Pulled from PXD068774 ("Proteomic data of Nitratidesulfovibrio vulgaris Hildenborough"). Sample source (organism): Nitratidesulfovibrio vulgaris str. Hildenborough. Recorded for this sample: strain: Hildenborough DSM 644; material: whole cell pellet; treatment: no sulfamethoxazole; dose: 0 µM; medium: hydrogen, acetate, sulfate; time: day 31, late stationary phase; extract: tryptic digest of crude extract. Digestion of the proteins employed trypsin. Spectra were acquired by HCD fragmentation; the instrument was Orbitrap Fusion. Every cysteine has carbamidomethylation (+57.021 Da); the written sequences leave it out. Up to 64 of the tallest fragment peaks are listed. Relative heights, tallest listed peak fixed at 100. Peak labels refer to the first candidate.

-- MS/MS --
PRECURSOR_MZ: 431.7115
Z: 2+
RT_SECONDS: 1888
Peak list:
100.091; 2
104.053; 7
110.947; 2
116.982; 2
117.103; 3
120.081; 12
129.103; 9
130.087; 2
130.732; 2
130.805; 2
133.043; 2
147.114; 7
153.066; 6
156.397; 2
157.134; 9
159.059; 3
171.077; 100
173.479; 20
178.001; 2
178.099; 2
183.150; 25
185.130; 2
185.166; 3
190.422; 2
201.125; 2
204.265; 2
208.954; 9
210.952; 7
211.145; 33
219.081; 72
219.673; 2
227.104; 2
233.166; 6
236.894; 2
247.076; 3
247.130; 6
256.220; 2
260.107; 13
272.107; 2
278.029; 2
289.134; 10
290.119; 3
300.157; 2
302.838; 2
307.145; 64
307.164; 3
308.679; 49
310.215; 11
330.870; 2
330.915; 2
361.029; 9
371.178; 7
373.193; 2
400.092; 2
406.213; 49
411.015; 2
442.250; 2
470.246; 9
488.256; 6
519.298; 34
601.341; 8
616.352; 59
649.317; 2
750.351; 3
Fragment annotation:
147.11 → y1 +K
307.15 → y2 +C
406.21 → y3 +V
519.30 → y4 +L
616.35 → y5 +P
308.68 → y5²⁺
247.08 → b2 +DM
129.10 → y1-H2O
130.09 → y1-NH3
289.13 → y2-H2O
290.12 → y2-NH3
219.08 → a2
183.15 → int PL-CO
211.15 → int PL
260.11 → int VC
310.22 → int PLV
373.19 → int LVC
470.25 → int PLVC
104.05 → immonium M
133.04 → immonium C(cam)
Peptide call: DMPLVCK [almost certain]
Modified residues: only the fixed ones
Elemental formula: C36H63N9O11S2
Monoisotopic mass: 861.4088 Da
Mass error: -0.5 ppm
Bond coverage: 5 of 6
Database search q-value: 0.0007
Source protein: Transcriptional regulator, putative (DVU_3080, Q726M6)
Location: 103-109
Species: Nitratidesulfovibrio vulgaris
Measured neutral mass: 861.408 Da